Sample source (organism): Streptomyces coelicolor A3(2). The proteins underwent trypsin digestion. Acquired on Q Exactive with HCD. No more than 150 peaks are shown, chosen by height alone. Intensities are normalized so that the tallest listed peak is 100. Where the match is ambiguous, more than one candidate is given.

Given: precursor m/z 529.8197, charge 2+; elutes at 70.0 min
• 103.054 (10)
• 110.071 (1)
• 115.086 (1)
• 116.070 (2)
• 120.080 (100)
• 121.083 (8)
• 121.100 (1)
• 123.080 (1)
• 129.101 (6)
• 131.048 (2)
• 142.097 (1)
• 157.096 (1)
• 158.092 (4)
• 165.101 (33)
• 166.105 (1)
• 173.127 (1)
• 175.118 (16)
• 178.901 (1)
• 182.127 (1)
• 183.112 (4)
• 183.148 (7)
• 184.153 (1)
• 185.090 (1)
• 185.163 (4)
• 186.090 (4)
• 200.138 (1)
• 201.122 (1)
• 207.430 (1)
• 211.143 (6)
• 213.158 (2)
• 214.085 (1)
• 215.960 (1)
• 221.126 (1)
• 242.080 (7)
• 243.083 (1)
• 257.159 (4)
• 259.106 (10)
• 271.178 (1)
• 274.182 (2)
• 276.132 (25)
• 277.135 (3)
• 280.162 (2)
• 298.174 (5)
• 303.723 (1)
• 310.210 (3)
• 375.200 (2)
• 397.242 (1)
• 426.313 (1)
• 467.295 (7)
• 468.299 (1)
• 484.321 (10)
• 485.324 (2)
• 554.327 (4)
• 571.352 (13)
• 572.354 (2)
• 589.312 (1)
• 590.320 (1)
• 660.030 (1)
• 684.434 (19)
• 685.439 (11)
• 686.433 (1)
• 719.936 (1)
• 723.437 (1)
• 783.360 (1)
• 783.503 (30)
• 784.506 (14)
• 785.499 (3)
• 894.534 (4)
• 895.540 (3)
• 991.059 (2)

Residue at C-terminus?
Arginine (R).

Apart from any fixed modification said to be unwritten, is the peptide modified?
No reportable modification.

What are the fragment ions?
175.118	y1
274.182	y2
484.321	y4
571.352	y5
684.434	y6
783.503	y7
276.132	b2
375.200	b3
158.092	y1-NH3
257.159	y2-NH3
467.295	y4-NH3
554.327	y5-NH3
894.534	y8-NH3
259.106	b2-NH3
157.096	int SP-CO
173.127	int LS-CO
183.112	int LS-H2O
183.148	int PL-CO
185.090	int SP
185.163	int VL-CO
201.122	int LS
211.143	int PL
213.158	int VL
280.162	int LSP-H2O
298.174	int LSP
310.210	int PLV
397.242	int VLSP
120.080	F immonium
121.083	F immonium isotope
184.153	int PL-CO isotope
277.135	b2 isotope
468.299	y4-NH3 isotope
485.324	y4 isotope
572.354	y5 isotope
685.439	y6 isotope
784.506	y7 isotope
895.540	y8-NH3 isotope

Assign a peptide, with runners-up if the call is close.
FQVLSPLVR (firm)

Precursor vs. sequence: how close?
With a calculated m/z of 529.8215, the error comes to -3.4 ppm.

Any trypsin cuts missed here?
It has none.

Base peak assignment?
It is F immonium at m/z 120.080: the immonium ion of phenylalanine.

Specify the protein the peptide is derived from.
UvrABC system protein A (uvrA, Q9Z507), residues 149 to 157.